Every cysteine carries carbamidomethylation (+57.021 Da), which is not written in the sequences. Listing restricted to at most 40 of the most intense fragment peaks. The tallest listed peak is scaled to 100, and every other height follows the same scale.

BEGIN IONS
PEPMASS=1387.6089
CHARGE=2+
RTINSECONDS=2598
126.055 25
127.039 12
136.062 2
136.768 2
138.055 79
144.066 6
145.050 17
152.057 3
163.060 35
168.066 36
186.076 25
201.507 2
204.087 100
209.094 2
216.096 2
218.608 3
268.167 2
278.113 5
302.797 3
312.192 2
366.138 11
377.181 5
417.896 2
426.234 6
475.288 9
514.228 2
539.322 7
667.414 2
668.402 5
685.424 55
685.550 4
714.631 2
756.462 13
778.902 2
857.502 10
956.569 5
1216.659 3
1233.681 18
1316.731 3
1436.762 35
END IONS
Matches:
  YN[Glycan:HexNAc2Hex7]VTAPITNLK (very likely, 90%)
Modifications: an N-glycan of composition HexNAc2Hex7 on N2; Molecular formula: C114H188N16O62; Calculated mass: 2773.2050 Da; Share of listed intensity explained: 77%; Backbone bonds with an ion: 5 of 10; Protein match: Peptidase S53 domain-containing protein (PROFUN_00982, A0A2P6N4C6); Residues: 215-225; Taxon: Planoprotostelium fungivorum
Labelled peaks: HexNAc fragment 138.055 | HexNAc fragment 144.066 | HexNAc-2H2O 168.066 | HexNAc-H2O 186.076 | HexNAc 204.087 | internal TN 216.096 | b2 278.113 | internal PIT 312.192 | HexHexNAc 366.138 | b3 377.181 | internal PITN 426.234 | y4 475.288 | internal PITNL 539.322 | y6-H2O 667.414 | y6-NH3 668.402 | y6 685.424 | y7 756.462 | y8 857.502 | y9 956.569 | Y0 1233.681 | Y1 1436.762

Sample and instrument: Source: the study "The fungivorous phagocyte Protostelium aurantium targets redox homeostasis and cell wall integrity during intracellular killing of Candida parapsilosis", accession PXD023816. Organisms in this study: Lodderomyces parapsilosis and Planoprotostelium fungivorum. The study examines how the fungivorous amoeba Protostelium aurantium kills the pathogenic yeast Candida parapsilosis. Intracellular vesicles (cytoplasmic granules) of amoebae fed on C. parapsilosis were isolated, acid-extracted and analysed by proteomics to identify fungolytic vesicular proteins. Amoebae sonicated; granule-enriched pellet extracted with 2% acetic acid, concentrated (10 kDa filter), reduced, alkylated, precipitated, trypsin/LysC digested; nano-LC (Acclaim PepMap C18, 50 cm) on Q Exactive HF, positive mode, data-dependent Top15 HCD. Recorded for this sample: material: amoeba trophozoite cytoplasmic granules; medium: 2 mM phosphate buffer with Candida parapsilosis as food; extract: 2% acetic acid extract of membrane pellet, 10 kDa concentrated. Enzymatic digestion was performed using trypsin. The instrument was Q Exactive HF.